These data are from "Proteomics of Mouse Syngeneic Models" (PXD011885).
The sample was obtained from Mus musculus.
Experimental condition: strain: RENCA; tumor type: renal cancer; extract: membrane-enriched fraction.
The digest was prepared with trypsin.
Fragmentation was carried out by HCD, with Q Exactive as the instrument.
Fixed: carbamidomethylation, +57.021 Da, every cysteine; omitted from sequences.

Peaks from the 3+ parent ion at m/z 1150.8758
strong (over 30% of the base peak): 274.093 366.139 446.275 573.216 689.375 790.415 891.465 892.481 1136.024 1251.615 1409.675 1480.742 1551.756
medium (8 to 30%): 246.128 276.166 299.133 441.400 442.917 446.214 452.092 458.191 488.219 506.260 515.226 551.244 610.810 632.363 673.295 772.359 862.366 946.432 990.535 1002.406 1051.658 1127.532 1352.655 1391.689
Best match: SFSQTVSAVCLPSASDDFAAGTTCVTTGWGLTR
How sure: 0.90
Next best: none in contention
Molecular formula: C147H228N40O52S2; Monoisotopic mass: 3449.5868 Da; Share of listed intensity explained: 71%; Bond coverage: 14 of 32; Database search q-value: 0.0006; Protein match: Chymotrypsinogen A (P00766); Taxon: Bos taurus; Precursor neutral mass: 3449.606 Da; Residues whose order the peaks leave open: S1-T5, V6-L11, P12-F18, T23-C24, G30-L31, T32-R33
Annotation: {"276.166": "y2", "446.275": "y4", "458.191": "internal PSASD", "551.244": "b5", "573.216": "internal PSASDD", "632.363": "y5", "689.375": "y6", "790.415": "y7", "891.465": "y8", "990.535": "y9", "1136.024": "y22^2", "1251.615": "y11", "1352.655": "y12", "1391.689": "y13-H2O", "1409.675": "y13", "1480.742": "y14", "1551.756": "y15"}